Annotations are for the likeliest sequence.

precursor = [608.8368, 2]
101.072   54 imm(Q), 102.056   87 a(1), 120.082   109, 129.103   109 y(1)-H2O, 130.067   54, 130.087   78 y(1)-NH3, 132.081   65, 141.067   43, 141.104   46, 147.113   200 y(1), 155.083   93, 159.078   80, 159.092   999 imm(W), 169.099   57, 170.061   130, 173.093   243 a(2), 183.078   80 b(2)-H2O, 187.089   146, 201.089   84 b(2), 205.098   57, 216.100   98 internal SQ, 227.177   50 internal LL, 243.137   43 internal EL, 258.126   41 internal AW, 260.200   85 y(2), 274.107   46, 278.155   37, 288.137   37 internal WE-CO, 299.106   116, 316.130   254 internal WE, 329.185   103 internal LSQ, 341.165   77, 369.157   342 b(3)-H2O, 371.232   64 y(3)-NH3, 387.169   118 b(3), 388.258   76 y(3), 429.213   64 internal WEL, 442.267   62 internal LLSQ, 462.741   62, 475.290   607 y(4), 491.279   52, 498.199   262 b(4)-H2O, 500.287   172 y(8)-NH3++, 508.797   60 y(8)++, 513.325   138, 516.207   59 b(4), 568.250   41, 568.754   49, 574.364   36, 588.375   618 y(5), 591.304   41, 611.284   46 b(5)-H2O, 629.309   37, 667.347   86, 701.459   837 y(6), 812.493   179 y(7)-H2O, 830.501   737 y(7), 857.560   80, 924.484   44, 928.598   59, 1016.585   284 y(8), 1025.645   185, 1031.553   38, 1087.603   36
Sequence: EAWELLSQIK
Confidence: near certain
Mods: none
Chemical formula: C56H89N13O17
Error: +7.5 ppm
Intensity explained: 77%
Bond coverage: 8 of 9
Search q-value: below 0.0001
Stretches of unproven order: E1-A2

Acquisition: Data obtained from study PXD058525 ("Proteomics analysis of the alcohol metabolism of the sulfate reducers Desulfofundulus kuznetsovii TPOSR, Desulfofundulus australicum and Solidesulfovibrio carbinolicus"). The sample: material: cells; genotype: wild type; treatment: electron donor: methanol; dose: 20 mM; medium: sulfate basal medium with cobalt and vitamin B12; time: mid-exponential phase. The sample was digested using trypsin. Instrument and fragmentation method: Orbitrap Exploris 480, HCD.